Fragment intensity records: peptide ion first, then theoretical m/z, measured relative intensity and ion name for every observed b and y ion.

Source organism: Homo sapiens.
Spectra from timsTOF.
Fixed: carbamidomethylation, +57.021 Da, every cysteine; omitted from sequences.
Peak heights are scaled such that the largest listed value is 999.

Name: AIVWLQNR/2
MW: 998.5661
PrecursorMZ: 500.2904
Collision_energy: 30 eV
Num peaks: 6
289.162 96 y2
417.220 293 y3
530.305 656 y4
716.384 999 y5
815.452 428 y6
928.536 141 y7

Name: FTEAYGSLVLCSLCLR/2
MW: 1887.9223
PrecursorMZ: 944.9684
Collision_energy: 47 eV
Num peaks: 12
378.166 601 b3
448.234 525 y3
449.203 999 b4
669.288 398 b6
756.320 618 b7
808.380 770 y6
869.404 390 b8
921.464 398 y7
1020.533 440 y8
1133.617 474 y9
1220.649 85 y10
1277.670 457 y11

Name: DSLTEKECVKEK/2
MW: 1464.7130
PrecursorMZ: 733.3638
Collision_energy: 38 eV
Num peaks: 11
404.250 572 y3
417.198 854 b4
503.319 604 y4
663.349 983 y5
792.392 500 y6
803.378 306 b7
920.487 370 y7
963.409 322 b8
1049.530 508 y8
1062.477 999 b9
1150.577 395 y9

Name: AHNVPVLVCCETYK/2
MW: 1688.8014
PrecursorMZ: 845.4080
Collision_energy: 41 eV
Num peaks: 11
209.103 146 b2
323.146 673 b3
422.215 666 b4
519.267 240 b5
618.336 186 b6
830.488 280 b8
860.328 313 y6
959.396 679 y7
990.519 353 b9
1072.480 320 y8
1268.601 999 y10

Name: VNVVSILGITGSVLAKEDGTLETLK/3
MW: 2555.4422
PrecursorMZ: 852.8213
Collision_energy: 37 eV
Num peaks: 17
214.119 999 b2
313.187 460 b3
412.255 789 b4
499.287 486 b5
602.825 552 y11^2
725.456 381 b7
780.928 598 y15^2
782.477 638 b8
831.451 315 y16^2
840.998 651 b17^2
887.993 657 y17^2
916.504 572 y18^2
973.046 315 y19^2
1029.588 414 y20^2
1073.104 421 y21^2
1122.639 335 y22^2
1172.173 355 y23^2